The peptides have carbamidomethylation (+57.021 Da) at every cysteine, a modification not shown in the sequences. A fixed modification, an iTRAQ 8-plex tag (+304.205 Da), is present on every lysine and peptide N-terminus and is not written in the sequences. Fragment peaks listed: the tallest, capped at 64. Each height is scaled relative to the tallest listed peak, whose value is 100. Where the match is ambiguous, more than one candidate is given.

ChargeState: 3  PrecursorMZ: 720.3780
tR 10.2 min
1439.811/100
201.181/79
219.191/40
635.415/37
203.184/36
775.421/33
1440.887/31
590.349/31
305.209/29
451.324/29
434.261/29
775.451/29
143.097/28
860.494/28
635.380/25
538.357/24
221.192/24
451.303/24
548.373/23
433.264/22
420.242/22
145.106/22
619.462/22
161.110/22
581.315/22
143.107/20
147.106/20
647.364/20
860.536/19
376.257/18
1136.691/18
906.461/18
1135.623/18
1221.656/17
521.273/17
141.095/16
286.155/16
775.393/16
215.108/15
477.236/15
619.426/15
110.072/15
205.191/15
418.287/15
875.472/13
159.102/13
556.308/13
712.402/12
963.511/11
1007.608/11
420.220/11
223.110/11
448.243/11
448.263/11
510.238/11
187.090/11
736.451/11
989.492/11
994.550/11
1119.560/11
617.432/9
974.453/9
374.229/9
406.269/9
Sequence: N(deam)GLGQMTGGGASSTPSK
ID confidence: 99%
Theoretical neutral mass: 2158.1150 Da
Error: -1.3 ppm
Explained intensity: 17%
Bonds covered: 9 of 16
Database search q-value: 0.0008
Residues the ladder does not order: G2-L3, T7-S13
Peaks accounted for: y3 at 635.415, b5 at 775.421, b3 at 590.349, y1 at 451.324, y2 at 538.357, b1 at 420.242, b4 at 647.364, b6 at 906.461, y4 at 736.451, b7-H2O at 989.492

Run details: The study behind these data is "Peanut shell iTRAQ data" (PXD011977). Sampled organism(s): Arachis hypogaea. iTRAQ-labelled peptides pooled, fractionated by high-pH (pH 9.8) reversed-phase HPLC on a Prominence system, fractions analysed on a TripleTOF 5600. Sample conditions: run type: fraction series; material: shell; extract: high-pH reversed-phase peptide fraction; itraq channels: mixed treatment conditions. Proteins were proteolysed with trypsin. For these measurements the instrument was TripleTOF 5600.